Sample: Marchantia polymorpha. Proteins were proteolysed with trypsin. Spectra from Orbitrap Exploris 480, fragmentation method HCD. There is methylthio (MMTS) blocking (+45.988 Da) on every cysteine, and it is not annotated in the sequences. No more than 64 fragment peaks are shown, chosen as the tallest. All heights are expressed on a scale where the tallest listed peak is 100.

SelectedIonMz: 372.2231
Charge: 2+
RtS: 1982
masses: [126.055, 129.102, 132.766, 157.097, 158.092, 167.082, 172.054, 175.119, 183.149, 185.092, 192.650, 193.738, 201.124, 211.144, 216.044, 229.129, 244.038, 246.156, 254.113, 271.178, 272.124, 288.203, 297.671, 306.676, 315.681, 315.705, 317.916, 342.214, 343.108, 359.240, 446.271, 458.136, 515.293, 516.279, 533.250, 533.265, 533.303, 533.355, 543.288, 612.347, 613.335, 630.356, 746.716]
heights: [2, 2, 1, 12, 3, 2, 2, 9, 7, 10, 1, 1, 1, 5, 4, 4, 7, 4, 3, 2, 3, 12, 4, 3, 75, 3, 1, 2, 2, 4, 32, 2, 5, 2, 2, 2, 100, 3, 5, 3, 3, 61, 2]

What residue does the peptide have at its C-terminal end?
Arginine, symbol R.

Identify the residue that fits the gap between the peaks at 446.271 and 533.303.
The match is serine (S): gap 87.032, residue mass 87.032.

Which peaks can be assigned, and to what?
y1 +R: 175.12
y2 +A: 246.16
y3 +I: 359.24
y4 +S: 446.27
y5 +S: 533.30
y6 +P: 630.36
y6^2: 315.68
b2 +IP: 211.14
y1-NH3: 158.09
y2-NH3: 229.13
y3-NH3: 342.21
y5-H2O: 515.29
y5-NH3: 516.28
y6-H2O: 612.35
y6-NH3: 613.34
y6-H2O^2: 306.68
a2: 183.15
int PS-CO: 157.10
int PS-H2O: 167.08
int PS: 185.09
int SI: 201.12
int PSS-H2O: 254.11
int PSS: 272.12

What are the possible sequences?
IPSSIAR
Match confidence: 0.99